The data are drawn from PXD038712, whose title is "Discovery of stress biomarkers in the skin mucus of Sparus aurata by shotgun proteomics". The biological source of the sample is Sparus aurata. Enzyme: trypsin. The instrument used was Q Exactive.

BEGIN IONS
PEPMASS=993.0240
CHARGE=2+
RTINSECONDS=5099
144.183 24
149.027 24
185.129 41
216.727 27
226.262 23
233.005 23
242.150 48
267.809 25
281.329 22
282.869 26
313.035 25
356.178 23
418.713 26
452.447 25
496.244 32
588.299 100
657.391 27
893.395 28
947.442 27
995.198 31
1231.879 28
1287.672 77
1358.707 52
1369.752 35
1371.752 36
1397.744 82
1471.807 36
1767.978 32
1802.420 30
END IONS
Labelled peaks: 588.299: y6, 1287.672: y12, 1358.707: y13, 185.129: b2, 1397.744: b13, 496.244: b5-18, 1369.752: a13
First choice: ALAEELAPERGFLPAGSEK
Estimated confidence: fairly high
Chemical formula: C88H141N23O29; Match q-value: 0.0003; Protein: Betaine-homocysteine methyltransferase (LOC115592654, A0A671VFF0); Protein positions: 344-362; Observed mass: 1984.033 Da; Order not shown by the fragments: A1-L2, A3-L6, P8-L13, P14-K19